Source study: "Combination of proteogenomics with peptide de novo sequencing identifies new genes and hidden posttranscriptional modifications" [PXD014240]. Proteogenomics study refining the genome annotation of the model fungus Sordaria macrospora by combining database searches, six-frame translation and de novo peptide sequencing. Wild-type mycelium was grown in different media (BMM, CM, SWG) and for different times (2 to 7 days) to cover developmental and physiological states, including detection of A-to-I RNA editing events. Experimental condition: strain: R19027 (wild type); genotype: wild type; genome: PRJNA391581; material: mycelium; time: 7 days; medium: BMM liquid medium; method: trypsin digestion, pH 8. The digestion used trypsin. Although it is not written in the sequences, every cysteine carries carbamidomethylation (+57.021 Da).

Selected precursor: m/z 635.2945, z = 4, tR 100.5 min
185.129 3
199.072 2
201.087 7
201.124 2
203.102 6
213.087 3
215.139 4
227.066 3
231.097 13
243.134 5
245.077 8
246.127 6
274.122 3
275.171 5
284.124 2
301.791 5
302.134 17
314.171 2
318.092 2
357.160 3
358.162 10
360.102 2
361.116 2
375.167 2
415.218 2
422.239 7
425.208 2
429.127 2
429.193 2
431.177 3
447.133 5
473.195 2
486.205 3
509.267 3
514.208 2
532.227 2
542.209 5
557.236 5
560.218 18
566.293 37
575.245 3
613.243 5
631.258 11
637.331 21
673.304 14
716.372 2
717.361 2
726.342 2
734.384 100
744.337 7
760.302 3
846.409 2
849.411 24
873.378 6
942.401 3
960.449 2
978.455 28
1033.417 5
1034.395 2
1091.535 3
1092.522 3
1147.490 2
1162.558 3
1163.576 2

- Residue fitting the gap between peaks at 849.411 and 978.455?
  The interval measures 129.044 and matches glutamate (E), residue mass 129.043.

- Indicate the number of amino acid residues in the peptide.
  24 residues long.

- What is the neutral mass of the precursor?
  A neutral mass of 2537.149 Da follows from (m/z − 1.00728) × 4.

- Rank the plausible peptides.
  ISDDELAECITEAIEDPAGSFGAK
Est. probability: 99%

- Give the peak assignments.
  y3 at 275.171 | y4 at 422.239 | y5 at 509.267 | y6 at 566.293 | y7 at 637.331 | y8 at 734.384 | y9 at 849.411 | y9 2+ at 425.208 | y10 at 978.455 | y11 at 1091.535 | y12 at 1162.558 | b2 at 201.124 | b4 at 431.177 | b5 at 560.218 | b6 at 673.304 | b7 at 744.337 | b8 at 873.378 | b9 at 1033.417 | y8-H2O at 716.372 | y8-NH3 at 717.361 | y10-H2O at 960.449 | b5-H2O at 542.209 | b7-H2O at 726.342 | a5 at 532.227 | internal-LA at 185.129 | internal-AE at 201.087 | internal-TE-CO at 203.102 | internal-DP at 213.087 | internal-IT at 215.139 | internal-DE-H2O at 227.066 | internal-TE at 231.097 | internal-EL at 243.134 | internal-DE at 245.077 | internal-CI-CO at 246.127 | internal-CI at 274.122 | internal-DPA at 284.124 | internal-TEA at 302.134 | internal-ELA at 314.171 | internal-SDD at 318.092 | internal-CIT-H2O at 357.160 | internal-DEL at 358.162 | internal-DDE at 360.102 | internal-AEC at 361.116 | internal-CIT at 375.167 | internal-ITEA at 415.218 | internal-SDDE at 447.133

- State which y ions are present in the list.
  y3, y4, y5, y6, y7, y8, y9, y10, y11 and y12.

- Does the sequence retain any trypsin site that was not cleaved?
  No site was missed.

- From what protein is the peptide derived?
  Linoleate diol synthase (SMACR_09193, A0A8S9A3N1), residues 497 to 520; it is shared, with other genes numbering 1.

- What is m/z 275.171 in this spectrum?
  The peak at m/z 275.171 belongs to y3, i.e. the last 3 residues (GAK), charge 1+.